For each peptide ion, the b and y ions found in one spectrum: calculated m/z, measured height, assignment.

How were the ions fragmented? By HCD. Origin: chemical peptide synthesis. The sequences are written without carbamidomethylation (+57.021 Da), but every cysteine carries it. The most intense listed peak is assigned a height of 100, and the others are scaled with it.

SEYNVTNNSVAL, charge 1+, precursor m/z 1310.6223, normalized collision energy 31
> 217.082 Th, 42 (b2)
> 380.145 Th, 45 (b3)
> 494.188 Th, 76 (b4)
> 593.257 Th, 100 (b5)
> 694.304 Th, 32 (b6)
> 808.347 Th, 14 (b7)
> 922.390 Th, 9 (b8)
> 1009.422 Th, 16 (b9)
> 1108.491 Th, 5 (b10)

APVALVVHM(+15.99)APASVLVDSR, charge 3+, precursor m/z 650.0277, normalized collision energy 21
> 169.097 Th, 39 (b2)
> 175.119 Th, 2 (y1)
> 262.151 Th, 42 (y2)
> 268.166 Th, 34 (b3)
> 295.169 Th, 5 (y5++)
> 339.203 Th, 28 (b4)
> 344.703 Th, 3 (y6++)
> 377.178 Th, 18 (y3)
> 388.219 Th, 4 (y7++)
> 394.245 Th, 4 (b8++)
> 452.287 Th, 19 (b5)
> 467.763 Th, 30 (b9++)
> 472.264 Th, 77 (y9++)
> 476.246 Th, 55 (y4)
> 503.281 Th, 100 (b10++)
> 507.783 Th, 4 (y10++)
> 551.355 Th, 14 (b6)
> 551.807 Th, 15 (b11++)
> 581.300 Th, 6 (y11++)
> 587.326 Th, 49 (b12++)
> 589.330 Th, 84 (y5)
> 630.842 Th, 31 (b13++)
> 649.830 Th, 65 (y12++)
> 680.376 Th, 23 (b14++)
> 688.399 Th, 19 (y6)
> 699.364 Th, 26 (y13++)
> 736.918 Th, 26 (b15++)
> 748.898 Th, 33 (y14++)
> 775.431 Th, 28 (y7)
> 786.453 Th, 5 (b16++)
> 787.482 Th, 5 (b8)
> 805.440 Th, 41 (y15++)
> 840.959 Th, 64 (y16++)
> 846.468 Th, 12 (y8)
> 890.493 Th, 54 (y17++)
> 934.518 Th, 2 (b9)
> 939.019 Th, 5 (y18++)
> 943.521 Th, 49 (y9)
> 1005.555 Th, 28 (b10)
> 1014.558 Th, 5 (y10)
> 1161.593 Th, 2 (y11)
> 1173.645 Th, 3 (b12)
> 1260.677 Th, 2 (b13)
> 1359.745 Th, 2 (b14)

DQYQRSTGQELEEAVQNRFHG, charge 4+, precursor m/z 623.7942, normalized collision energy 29
> 213.098 Th, 12 (y2)
> 244.093 Th, 52 (b2)
> 360.167 Th, 4 (y3)
> 379.688 Th, 4 (y6++)
> 407.156 Th, 4 (b3)
> 429.222 Th, 5 (y7++)
> 433.886 Th, 3 (y11+++)
> 464.741 Th, 11 (y8++)
> 468.712 Th, 2 (b8++)
> 516.268 Th, 3 (y4)
> 529.262 Th, 19 (y9++)
> 532.741 Th, 3 (b9++)
> 593.784 Th, 36 (y10++)
> 597.263 Th, 10 (b10++)
> 630.311 Th, 10 (y5)
> 650.326 Th, 33 (y11++)
> 653.321 Th, 17 (y17+++)
> 691.316 Th, 5 (b5)
> 696.007 Th, 30 (y18+++)
> 714.847 Th, 27 (y12++)
> 750.361 Th, 100 (y19+++)
> 758.369 Th, 20 (y6)
> 778.348 Th, 3 (b6)
> 778.876 Th, 4 (y13++)
> 807.387 Th, 13 (y14++)
> 857.438 Th, 12 (y7)
> 879.396 Th, 4 (b7)
> 928.475 Th, 8 (y8)
> 936.417 Th, 5 (b8)
> 1057.517 Th, 5 (y9)
> 1064.476 Th, 3 (b9)
> 1186.560 Th, 3 (y10)
> 1193.518 Th, 3 (b10)

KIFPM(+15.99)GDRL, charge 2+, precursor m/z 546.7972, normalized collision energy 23
> 242.186 Th, 18 (b2)
> 288.203 Th, 9 (y2)
> 352.673 Th, 11 (y6++)
> 389.255 Th, 35 (b3)
> 426.208 Th, 36 (y7++)
> 460.251 Th, 2 (y4)
> 481.250 Th, 5 (b8++)
> 482.750 Th, 4 (y8++)
> 607.287 Th, 3 (y5)
> 704.340 Th, 100 (y6)
> 805.391 Th, 8 (b7)
> 851.408 Th, 92 (y7)
> 964.492 Th, 46 (y8)

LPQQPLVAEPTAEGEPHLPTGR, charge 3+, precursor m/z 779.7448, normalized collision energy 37
> 175.119 Th, 7 (y1)
> 211.144 Th, 49 (b2)
> 232.140 Th, 4 (y2)
> 333.188 Th, 3 (y3)
> 339.203 Th, 16 (b3)
> 340.696 Th, 7 (y6++)
> 389.222 Th, 18 (y7++)
> 430.241 Th, 100 (y4)
> 467.261 Th, 24 (b4)
> 543.325 Th, 33 (y5)
> 546.775 Th, 1 (y10++)
> 564.314 Th, 9 (b5)
> 582.294 Th, 4 (y11++)
> 632.818 Th, 2 (y12++)
> 677.398 Th, 7 (b6)
> 680.384 Th, 12 (y6)
> 681.344 Th, 15 (y13++)
> 745.865 Th, 1 (y14++)
> 776.466 Th, 9 (b7)
> 777.437 Th, 86 (y7)
> 781.384 Th, 2 (y15++)
> 830.918 Th, 1 (y16++)
> 847.504 Th, 6 (b8)
> 906.479 Th, 5 (y8)
> 935.987 Th, 3 (y18++)
> 963.501 Th, 29 (y9)
> 976.546 Th, 11 (b9)
> 1092.543 Th, 15 (y10)
> 1163.580 Th, 14 (y11)
> 1264.628 Th, 8 (y12)
> 1361.681 Th, 47 (y13)
> 1490.723 Th, 6 (y14)
> 1561.760 Th, 10 (y15)
> 1660.829 Th, 2 (y16)
> 1773.913 Th, 1 (y17)

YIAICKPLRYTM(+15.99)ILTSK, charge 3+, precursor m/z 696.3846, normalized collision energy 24
> 147.113 Th, 4 (y1)
> 234.145 Th, 4 (y2)
> 277.155 Th, 17 (b2)
> 335.193 Th, 3 (y3)
> 348.192 Th, 12 (b3)
> 448.277 Th, 1 (y4)
> 461.276 Th, 2 (b4)
> 621.307 Th, 1 (b5)
> 669.876 Th, 8 (y11++)
> 733.924 Th, 6 (y12++)
> 763.897 Th, 2 (b12++)
> 813.939 Th, 24 (y13++)
> 820.439 Th, 3 (b13++)
> 870.481 Th, 19 (y14++)
> 876.981 Th, 2 (b14++)
> 906.000 Th, 100 (y15++)
> 927.504 Th, 2 (b15++)
> 962.542 Th, 4 (y16++)
> 971.020 Th, 1 (b16++)

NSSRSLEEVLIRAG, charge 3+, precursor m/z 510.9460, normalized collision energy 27
> 147.076 Th, 2 (y2)
> 202.082 Th, 8 (b2)
> 265.176 Th, 13 (y5++)
> 303.178 Th, 17 (y3)
> 314.711 Th, 5 (y6++)
> 387.691 Th, 7 (b7++)
> 416.262 Th, 75 (y4)
> 452.212 Th, 18 (b8++)
> 501.746 Th, 7 (b9++)
> 529.346 Th, 100 (y5)
> 532.247 Th, 2 (b5)
> 621.862 Th, 3 (y11++)
> 628.414 Th, 28 (y6)
> 645.331 Th, 9 (b6)
> 665.378 Th, 39 (y12++)
> 692.881 Th, 2 (b12++)
> 708.894 Th, 28 (y13++)
> 757.457 Th, 19 (y7)
> 774.374 Th, 18 (b7)
> 903.417 Th, 43 (b8)
> 1002.485 Th, 16 (b9)

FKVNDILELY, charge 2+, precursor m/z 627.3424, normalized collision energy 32
> 182.081 Th, 100 (y1)
> 276.171 Th, 10 (b2)
> 295.165 Th, 54 (y2)
> 302.658 Th, 1 (b5++)
> 359.200 Th, 3 (b6++)
> 375.239 Th, 4 (b3)
> 415.742 Th, 2 (b7++)
> 424.208 Th, 2 (y3)
> 480.263 Th, 4 (b8++)
> 489.282 Th, 4 (b4)
> 537.292 Th, 2 (y4)
> 604.309 Th, 18 (b5)
> 717.393 Th, 40 (b6)
> 765.403 Th, 1 (y6)
> 830.477 Th, 28 (b7)
> 959.520 Th, 72 (b8)
> 1072.604 Th, 14 (b9)